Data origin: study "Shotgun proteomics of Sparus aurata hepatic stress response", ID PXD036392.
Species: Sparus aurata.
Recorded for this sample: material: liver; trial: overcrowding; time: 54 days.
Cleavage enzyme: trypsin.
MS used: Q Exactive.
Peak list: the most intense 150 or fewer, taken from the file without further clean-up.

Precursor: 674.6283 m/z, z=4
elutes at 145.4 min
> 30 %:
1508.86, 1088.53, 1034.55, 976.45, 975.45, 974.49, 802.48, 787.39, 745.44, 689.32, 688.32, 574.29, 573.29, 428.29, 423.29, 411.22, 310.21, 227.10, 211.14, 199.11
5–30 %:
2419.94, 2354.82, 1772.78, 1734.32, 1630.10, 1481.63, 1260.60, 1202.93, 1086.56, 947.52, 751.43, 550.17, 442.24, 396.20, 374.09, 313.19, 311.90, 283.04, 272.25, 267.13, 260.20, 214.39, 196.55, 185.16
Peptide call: PELAVENVVVHPLVLLSVVDHFNR - 90%
Modified residues: none; Chemical formula: C124H199N33O34; Monoisotopic mass: 2694.4857 Da; Mass error: -0.6 ppm; Share of listed intensity explained: 37%; Backbone bonds with an ion: 7 of 23; Order taken from the database: P1-E2, L3-A4, V5-H11, P12-L15, L16-V18, H21-R24
Peak labels: a2 199.11 | b2 227.10 | int. PLV 310.21 | int. NVV 313.19 | b4 411.22 | y4 573.29 | y4 iso1 574.29 | y5 688.32 | y6 787.39 | y9 1086.56 | y13 1508.86
Probable co-eluting peptide: DGFREVVGDLMFNIPAIK (3+, m/z 674.36): y2 260.20 | y4 428.29 | y7 802.48 | b9 975.45 | b10 1088.53